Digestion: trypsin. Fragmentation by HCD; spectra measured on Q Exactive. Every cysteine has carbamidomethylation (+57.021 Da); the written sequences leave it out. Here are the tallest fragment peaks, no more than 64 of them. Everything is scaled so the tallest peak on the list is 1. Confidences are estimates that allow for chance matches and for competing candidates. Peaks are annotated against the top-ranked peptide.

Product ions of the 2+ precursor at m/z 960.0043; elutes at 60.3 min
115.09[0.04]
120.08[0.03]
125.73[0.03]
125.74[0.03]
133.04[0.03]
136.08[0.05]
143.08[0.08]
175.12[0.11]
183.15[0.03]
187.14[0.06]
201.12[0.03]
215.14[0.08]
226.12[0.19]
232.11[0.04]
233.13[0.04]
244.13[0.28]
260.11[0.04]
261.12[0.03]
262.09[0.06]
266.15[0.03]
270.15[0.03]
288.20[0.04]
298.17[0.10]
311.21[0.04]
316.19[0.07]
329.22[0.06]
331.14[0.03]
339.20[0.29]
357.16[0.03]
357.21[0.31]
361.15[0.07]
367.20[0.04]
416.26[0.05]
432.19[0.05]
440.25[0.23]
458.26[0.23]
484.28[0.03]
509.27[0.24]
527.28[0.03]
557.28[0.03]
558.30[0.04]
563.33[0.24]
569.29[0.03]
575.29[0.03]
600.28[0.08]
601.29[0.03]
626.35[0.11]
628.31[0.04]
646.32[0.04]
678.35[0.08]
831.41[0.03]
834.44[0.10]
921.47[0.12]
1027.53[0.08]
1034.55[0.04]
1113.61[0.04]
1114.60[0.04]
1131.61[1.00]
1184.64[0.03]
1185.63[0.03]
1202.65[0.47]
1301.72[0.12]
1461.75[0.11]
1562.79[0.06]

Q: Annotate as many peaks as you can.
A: 175.12 (y1 +R); 288.20 (y2 +L); 416.26 (y3 +Q); 563.33 (y4 +F); 678.35 (y5 +D); 834.44 (y7 +GV); 921.47 (y8 +S); 1034.55 (y9 +L); 1131.61 (y10 +P); 1202.65 (y11 +A); 1301.72 (y12 +V); 1461.75 (y13 +C); 1562.79 (y14 +T); 143.08 (b1 +[+43.0058]-V); 244.13 (b2 +T); 357.21 (b3 +L); 458.26 (b4 +T); 509.27 (y9-NH3++); 1113.61 (y10-H2O); 1184.64 (y11-H2O); 1185.63 (y11-NH3); 226.12 (b2-H2O); 339.20 (b3-H2O); 440.25 (b4-H2O); 600.28 (b5-H2O); 115.09 (a1); 329.22 (a3); 187.14 (internal-TL-CO); 201.12 (internal-LS); 215.14 (internal-TL); 232.11 (internal-CV-CO); 260.11 (internal-CV); 262.09 (internal-TC); 298.17 (internal-PLS); 316.19 (internal-TLT); 331.14 (internal-CVA); 361.15 (internal-TCV); 432.19 (internal-TCVA); 569.29 (internal-PLSGVD); 120.08 (imm. F); 133.04 (imm. C(cam)); 1114.60 (y10-H2O isotope)

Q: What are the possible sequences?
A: [+43.0058]-VTLTCVAPLSGVDFQLR, probability 0.85